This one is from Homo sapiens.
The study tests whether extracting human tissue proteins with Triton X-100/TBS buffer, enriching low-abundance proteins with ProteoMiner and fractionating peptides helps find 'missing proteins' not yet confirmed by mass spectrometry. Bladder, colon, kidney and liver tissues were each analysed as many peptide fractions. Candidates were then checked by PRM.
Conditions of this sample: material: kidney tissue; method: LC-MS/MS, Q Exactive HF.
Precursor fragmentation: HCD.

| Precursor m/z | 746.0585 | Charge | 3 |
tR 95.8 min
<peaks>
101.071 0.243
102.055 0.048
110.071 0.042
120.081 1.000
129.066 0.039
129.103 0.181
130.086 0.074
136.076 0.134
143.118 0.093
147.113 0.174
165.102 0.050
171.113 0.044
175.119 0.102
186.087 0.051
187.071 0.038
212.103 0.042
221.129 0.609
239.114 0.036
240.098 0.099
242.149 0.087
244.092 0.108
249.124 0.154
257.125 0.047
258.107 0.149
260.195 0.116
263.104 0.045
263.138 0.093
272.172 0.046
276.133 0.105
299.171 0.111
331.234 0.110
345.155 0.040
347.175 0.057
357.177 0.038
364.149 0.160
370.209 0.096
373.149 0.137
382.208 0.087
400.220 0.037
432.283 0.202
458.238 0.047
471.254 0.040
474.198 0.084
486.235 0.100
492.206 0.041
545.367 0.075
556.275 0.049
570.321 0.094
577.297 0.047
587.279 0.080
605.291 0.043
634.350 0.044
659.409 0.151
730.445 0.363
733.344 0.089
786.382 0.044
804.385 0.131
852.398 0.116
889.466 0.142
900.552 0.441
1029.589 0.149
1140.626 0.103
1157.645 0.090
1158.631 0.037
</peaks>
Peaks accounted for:
mz,ion
147.113,y1 +K
260.195,y2 +L
331.234,y3 +A
432.283,y4 +T
545.367,y5 +I
659.409,y6 +N
730.445,y7 +A
900.552,y9 +GI
1029.589,y10 +E
1157.645,y11 +Q
249.124,b2 +TF
364.149,b3 +D
492.206,b5 +AG
605.291,b6 +L
733.344,b7 +Q
804.385,b8 +A
129.103,y1-18
130.086,y1-17
1140.626,y11-17
570.321,y11-18^2
634.350,y12-18^2
474.198,b5-18
587.279,b6-18
786.382,b8-18
221.129,a2
577.297,a6
129.066,int AG
143.118,int GL-28
171.113,int GL
186.087,int AN
187.071,int DA
240.098,int QE-18
242.149,int LQ
244.092,int DAG
257.125,int QQ
258.107,int QE
263.104,int FD
276.133,int FQ
299.171,int GLQ
357.177,int DAGL
370.209,int AGLQ
400.220,int ANIT
101.071,immonium Q
102.055,immonium E
120.081,immonium F
Call: TFDAGLQAFQQEGIANITALK - 99%
Mods: none | Monoisotopic mass: 2235.1535 Da | Precursor error: +0.1 ppm | Cleavages seen: 16 of 20 | Protein: Spectrin alpha chain, non-erythrocytic 1 (SPTAN1, Q13813) | Residues: 2020-2040 | Order not shown by the fragments: T1-F2, A4-G5, F9-Q10, G13-I14